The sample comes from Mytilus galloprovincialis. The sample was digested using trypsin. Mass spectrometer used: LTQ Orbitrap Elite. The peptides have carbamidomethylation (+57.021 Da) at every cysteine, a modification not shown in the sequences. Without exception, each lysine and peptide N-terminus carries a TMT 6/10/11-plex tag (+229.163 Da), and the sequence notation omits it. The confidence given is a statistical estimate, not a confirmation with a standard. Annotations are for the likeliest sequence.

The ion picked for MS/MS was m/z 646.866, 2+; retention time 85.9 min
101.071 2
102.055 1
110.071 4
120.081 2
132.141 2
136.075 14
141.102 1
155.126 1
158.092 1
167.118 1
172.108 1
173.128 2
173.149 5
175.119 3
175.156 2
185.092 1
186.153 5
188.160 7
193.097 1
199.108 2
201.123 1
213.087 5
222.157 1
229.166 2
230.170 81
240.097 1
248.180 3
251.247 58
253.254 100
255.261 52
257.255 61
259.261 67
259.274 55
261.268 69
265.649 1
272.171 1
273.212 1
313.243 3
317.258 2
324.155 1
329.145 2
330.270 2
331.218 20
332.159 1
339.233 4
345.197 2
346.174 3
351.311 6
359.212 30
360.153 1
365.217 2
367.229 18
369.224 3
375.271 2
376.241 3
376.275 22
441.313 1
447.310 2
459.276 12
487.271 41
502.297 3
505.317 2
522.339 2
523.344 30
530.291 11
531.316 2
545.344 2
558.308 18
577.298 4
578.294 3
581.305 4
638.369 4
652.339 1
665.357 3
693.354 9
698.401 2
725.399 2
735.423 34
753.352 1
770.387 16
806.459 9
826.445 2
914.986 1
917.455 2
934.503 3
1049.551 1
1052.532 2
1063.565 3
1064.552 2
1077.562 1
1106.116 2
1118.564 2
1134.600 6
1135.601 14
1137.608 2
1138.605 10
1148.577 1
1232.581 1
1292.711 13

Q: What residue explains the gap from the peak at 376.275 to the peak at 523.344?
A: Gap: 147.069 | Match: phenylalanine (F) | Residue mass: 147.068

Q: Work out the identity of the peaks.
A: y1 376.275, y2 523.344, y3 638.369, y4 735.423, y5 806.459, b1 359.212, b2 487.271, b3 558.308, b5 770.387, b6 917.455, a1 331.218, a2 459.276, PDF internal 360.153, immonium Q 101.071, immonium E 102.055, immonium F 120.081, cleaved tag 230.170

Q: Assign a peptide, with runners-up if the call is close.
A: EQAPDFK
Estimated probability: 98%
Lower-ranked matches: none in contention

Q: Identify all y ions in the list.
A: y1, y2, y3, y4 and y5.

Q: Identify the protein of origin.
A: Uncharacterized protein (MGAL_10B060904, A0A8B6ECQ5), residues 536 to 542.